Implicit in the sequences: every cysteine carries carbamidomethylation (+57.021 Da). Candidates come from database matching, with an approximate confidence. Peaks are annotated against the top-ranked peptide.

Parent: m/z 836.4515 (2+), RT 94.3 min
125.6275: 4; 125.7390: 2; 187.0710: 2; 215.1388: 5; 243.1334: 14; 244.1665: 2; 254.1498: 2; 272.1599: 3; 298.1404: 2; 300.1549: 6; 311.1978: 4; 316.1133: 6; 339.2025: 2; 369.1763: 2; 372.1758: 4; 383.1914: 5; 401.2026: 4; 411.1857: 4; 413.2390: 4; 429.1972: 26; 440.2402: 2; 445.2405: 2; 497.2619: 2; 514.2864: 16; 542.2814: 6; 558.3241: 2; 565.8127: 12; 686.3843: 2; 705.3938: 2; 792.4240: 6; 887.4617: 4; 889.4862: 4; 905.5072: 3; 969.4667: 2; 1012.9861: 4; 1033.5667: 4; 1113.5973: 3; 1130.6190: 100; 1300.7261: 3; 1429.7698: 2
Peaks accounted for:
y11	1130.6190
b4	429.1972
a5	514.2864
b2	243.1334
y11++	565.8127
b5	542.2814
y7	792.4240
internal EGI	300.1549
internal EEG	316.1133
a2	215.1388
a4	401.2026
b4-H2O	411.1857
y10	1033.5667
b3	372.1758
y8	905.5072
internal AIS	272.1599
y13	1300.7261
y11-NH3	1113.5973
internal EG	187.0710
y14	1429.7698
internal IPGA	339.2025
internal AIS-H2O	254.1498
y4	445.2405
y6	705.3938
y5	558.3241
y2	244.1665
Call: IEEGIPGAISFLSNPK, probability 0.99
Mods: none | Formula: C76H122N18O24 | Theoretical neutral mass: 1670.8879 Da | Explained intensity: 86% | Cleavages seen: 11 of 15 | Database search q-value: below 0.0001 | Neutral mass: 1670.888 Da | Order taken from the database: I1-E2, G7-A8, S13-N14, P15-K16

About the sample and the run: The digesting enzyme was trypsin. These are HCD spectra acquired on Orbitrap Exploris 480.